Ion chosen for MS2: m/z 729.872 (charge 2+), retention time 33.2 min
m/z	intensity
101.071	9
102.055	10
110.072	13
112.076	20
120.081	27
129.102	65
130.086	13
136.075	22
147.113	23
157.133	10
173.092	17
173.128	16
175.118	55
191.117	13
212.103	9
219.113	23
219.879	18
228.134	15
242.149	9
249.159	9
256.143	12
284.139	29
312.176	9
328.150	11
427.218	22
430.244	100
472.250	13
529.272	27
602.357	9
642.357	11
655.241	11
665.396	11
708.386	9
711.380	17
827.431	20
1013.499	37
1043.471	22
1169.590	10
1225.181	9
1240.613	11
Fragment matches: 175.12 [y1 +R]; 472.25 [y4 +PAE]; 529.27 [y5 +G]; 642.36 [y6 +L]; 827.43 [y8 +GQ]; 1013.50 [y10 +GE]; 1169.59 [y11 +K(+27.99)]; 219.11 [b2 +FA]; 191.12 [a2]; 101.07 [imm Q]; 102.06 [imm E]; 120.08 [imm F]
Sequences that fit:
- FAAK(+27.99)GEGQLGPAER (90%)
Elemental formula: C63H99N19O21 | Theoretical neutral mass: 1457.7263 Da | Species: Homo sapiens

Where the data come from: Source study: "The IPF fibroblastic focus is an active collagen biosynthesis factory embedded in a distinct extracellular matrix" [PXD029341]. The sample material stems from Homo sapiens. Proteolytic enzyme: trypsin. Run on Q Exactive HF, fragmented with HCD.